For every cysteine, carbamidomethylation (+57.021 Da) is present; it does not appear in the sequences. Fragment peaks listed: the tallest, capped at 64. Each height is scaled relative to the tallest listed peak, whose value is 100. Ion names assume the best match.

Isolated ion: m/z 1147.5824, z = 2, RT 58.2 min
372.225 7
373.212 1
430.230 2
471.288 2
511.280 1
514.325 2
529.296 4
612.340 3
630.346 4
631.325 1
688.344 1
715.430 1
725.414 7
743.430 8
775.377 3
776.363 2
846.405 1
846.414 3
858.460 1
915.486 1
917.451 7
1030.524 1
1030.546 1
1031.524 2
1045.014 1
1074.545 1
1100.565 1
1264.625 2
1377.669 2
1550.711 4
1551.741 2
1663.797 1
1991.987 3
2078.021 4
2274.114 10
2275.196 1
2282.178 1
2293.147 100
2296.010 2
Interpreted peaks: y(3) +PQK = 372.225; y(4) +V = 471.288; y(5) +C = 631.325; y(6) +G = 688.344; y(7) +S = 775.377; y(8) +A = 846.414; y(9) +A = 917.451; y(10) +I = 1030.546; y(12) +AY = 1264.625; y(15) +N[Deamidated]GN = 1550.711; y(16) +L = 1663.797; y(19) +QVT = 1991.987; b(4) = 430.230; b(5) +V = 529.296; b(6) +T = 630.346; b(7) +L = 743.430; b(8) +N[Deamidated] = 858.460; b(9) +G = 915.486; b(11) +NA = 1100.565; b(5)-H2O = 511.280; b(6)-H2O = 612.340; b(7)-H2O = 725.414; a(7) = 715.430; parent = 2293.147
Best match: ITSQVTLN[Deamidated]GNAYIAASGCVPQK via the M+1 peak
Confidence: 0.90
Other possibilities: none close
Molecular formula: C98H161N27O34S; Bonds covered: 17 of 21; Residues whose order the peaks leave open: I1-S3, P20-K22

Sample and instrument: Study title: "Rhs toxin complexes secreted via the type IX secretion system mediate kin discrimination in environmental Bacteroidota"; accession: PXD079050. Source organism: Chryseobacterium nematophagum. The sample: material: culture supernatant (secreted proteins); genotype: wild type; time: overnight culture; extract: TCA precipitation. Protease: trypsin. The measurements were made on timsTOF HT.